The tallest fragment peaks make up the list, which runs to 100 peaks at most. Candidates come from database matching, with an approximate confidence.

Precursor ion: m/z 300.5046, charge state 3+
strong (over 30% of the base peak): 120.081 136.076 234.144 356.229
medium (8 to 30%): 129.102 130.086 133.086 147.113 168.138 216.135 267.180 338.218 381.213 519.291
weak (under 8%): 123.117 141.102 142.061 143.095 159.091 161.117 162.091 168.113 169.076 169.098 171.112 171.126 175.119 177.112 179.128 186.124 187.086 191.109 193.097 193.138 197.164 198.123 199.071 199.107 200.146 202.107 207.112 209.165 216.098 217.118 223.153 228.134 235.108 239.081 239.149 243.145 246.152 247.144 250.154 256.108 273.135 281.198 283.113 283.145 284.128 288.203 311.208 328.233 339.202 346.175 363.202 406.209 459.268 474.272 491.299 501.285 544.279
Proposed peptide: KGLGYFSK
Probability correct: 0.99
Also possible: -
PTMs: none | Intensity explained: 73% | Source protein: ATP synthase subunit a, chloroplastic (atpI, P56758) | Position in protein: 158-165 | Neutral mass: 898.492 Da
Peak annotations: y1 (147.113), y2 (234.144), y3 (381.213), y3²⁺ (191.109), y4 (544.279), b2 (186.124), b4 (356.229), b5 (519.291), y1-H2O (129.102), y1-NH3 (130.086), y2-H2O (216.135), y2-NH3 (217.118), y3-H2O (363.202), b2-H2O (168.113), b2-NH3 (169.098), b3-H2O (281.198), b3-H2O²⁺ (141.102), b4-H2O (338.218), b4-NH3 (339.202), b5-H2O (501.285), a4 (328.233), a5 (491.299), int(GL) (171.112), int(FS-CO) (207.112), int(GLG) (228.134), int(FS) (235.108), immonium F (120.081), immonium Y (136.076)

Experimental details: The sample derives from Arabidopsis thaliana. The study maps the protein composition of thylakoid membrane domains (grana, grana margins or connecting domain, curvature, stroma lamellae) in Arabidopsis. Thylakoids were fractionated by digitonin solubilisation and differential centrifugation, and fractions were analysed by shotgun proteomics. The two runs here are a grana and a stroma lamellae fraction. The sample: strain: Col-0; genotype: wild type; material: thylakoid stroma lamellae fraction. The digesting enzyme was trypsin. The instrument in this experiment was Q Exactive; ions were fragmented by HCD.